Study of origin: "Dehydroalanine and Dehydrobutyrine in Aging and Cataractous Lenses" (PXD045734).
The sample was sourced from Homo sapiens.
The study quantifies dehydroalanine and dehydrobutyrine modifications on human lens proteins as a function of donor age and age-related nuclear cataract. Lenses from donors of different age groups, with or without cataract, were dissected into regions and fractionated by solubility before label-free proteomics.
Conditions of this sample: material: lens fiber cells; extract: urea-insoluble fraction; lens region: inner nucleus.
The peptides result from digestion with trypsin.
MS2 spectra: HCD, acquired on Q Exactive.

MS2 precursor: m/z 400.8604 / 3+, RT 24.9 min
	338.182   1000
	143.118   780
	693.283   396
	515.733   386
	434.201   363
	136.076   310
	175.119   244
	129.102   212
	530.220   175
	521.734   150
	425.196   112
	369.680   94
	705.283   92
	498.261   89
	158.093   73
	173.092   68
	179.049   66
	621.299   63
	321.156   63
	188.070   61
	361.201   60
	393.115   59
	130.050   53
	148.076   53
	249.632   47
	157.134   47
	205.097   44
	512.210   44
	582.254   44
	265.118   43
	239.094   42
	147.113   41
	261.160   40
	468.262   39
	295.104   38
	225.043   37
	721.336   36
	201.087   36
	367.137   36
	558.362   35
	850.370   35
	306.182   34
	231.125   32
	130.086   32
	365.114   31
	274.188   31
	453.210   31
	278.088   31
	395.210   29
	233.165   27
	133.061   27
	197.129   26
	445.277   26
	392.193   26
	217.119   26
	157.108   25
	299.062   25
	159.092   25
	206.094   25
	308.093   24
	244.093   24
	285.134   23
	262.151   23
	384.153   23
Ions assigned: none made
Top candidate: no peptide assigned